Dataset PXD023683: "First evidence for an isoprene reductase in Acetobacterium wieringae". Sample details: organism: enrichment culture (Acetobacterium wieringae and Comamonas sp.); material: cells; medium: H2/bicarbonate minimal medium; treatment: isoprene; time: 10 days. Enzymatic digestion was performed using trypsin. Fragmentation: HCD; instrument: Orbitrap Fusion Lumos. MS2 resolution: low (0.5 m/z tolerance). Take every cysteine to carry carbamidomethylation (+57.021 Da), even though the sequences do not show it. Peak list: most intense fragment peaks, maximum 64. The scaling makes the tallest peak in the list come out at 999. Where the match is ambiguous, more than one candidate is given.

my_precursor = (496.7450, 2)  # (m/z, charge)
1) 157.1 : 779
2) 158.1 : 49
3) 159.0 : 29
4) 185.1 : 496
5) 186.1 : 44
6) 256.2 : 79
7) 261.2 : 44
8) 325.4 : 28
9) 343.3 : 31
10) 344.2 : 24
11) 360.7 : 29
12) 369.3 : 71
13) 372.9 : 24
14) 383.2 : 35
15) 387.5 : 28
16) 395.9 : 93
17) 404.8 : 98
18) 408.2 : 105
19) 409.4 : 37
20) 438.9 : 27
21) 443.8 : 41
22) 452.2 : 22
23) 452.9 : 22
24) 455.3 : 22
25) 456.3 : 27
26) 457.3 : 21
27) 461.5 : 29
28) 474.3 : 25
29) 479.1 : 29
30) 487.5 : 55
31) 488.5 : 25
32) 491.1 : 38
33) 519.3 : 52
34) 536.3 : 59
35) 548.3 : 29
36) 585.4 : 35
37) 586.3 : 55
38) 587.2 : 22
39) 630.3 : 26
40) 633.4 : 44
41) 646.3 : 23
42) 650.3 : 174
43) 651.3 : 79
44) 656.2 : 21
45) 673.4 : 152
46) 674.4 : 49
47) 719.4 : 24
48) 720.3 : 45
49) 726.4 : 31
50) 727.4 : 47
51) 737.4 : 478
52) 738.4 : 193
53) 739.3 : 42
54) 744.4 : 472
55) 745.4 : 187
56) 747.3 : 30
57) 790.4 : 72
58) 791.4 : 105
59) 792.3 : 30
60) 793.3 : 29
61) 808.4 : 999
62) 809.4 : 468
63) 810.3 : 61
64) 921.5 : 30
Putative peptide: ALASNQM[Oxidation]NK (very high)
Mods: oxidation on M7 | Elemental formula: C39H69N13O15S | Theoretical neutral mass: 991.4757 Da | Share of listed intensity explained: 70% | Bond coverage: 7 of 8 | Neutral mass: 991.475 Da | Order not shown by the fragments: N8-K9
Ion assignments: a2 at 157.1 | b2 at 185.1 | b3 at 256.2 | y2 at 261.2 | b4 at 343.3 | y7-H2O++ at 395.9 | y7++ at 404.8 | y3 at 408.2 | y3 13C at 409.4 | y4-NH3 at 519.3 | y4 at 536.3 | b6 at 585.4 | y5-NH3 at 633.4 | y5 at 650.3 | y5 13C at 651.3 | y6-H2O at 719.4 | y6-NH3 at 720.3 | y6 at 737.4 | y6 13C at 738.4 | y7-H2O at 790.4 | y7-NH3 at 791.4 | y7-NH3 13C at 792.3 | y7 at 808.4 | y7 13C at 809.4 | y8 at 921.5